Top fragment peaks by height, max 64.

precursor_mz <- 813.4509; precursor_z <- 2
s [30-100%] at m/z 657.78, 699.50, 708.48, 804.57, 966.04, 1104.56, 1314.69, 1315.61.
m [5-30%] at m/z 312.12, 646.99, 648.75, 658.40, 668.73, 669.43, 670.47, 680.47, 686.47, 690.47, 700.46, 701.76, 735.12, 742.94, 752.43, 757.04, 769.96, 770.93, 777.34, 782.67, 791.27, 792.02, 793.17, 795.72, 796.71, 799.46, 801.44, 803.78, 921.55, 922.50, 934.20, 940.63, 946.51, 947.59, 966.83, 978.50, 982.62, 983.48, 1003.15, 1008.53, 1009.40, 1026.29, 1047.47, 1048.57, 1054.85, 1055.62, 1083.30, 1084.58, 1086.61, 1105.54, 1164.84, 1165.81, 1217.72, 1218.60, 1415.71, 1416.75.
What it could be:
  LPTPLGTFIYTQFK | 0.99
Modified residues: none; Precursor error: +0.5 ppm; Share of listed intensity explained: 51%; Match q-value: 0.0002; Source protein: Amine oxidase domain-containing protein (KP509_18G017400, A0A8T2SR44); Protein's organism: Ceratopteris richardii; Precursor neutral mass: 1624.887 Da
Peaks accounted for:
m/z 686.47: y5
m/z 799.46: y6
m/z 946.51: y7
m/z 1047.47: y8
m/z 1104.56: y9
m/z 1217.72: y10
m/z 1314.69: y11
m/z 657.78: y11++
m/z 1415.71: y12
m/z 708.48: y12++
m/z 757.04: y13++
m/z 312.12: b3
m/z 680.47: b7
m/z 940.63: b9
m/z 699.50: y12-H2O++
m/z 804.57: prec-H2O++
m/z 947.59: y7 isotope
m/z 1105.54: y9 isotope
m/z 1218.60: y10 isotope
m/z 1315.61: y11 isotope
m/z 1416.75: y12 isotope

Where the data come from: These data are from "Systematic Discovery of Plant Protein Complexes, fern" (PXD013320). Species of origin: Ceratopteris richardii. Sample details: run type: fraction series; material: frond extract; extract: native extract, size exclusion chromatography. Enzyme: trypsin. Recorded on Orbitrap Fusion. Fragment m/z values are accurate only to about 0.5.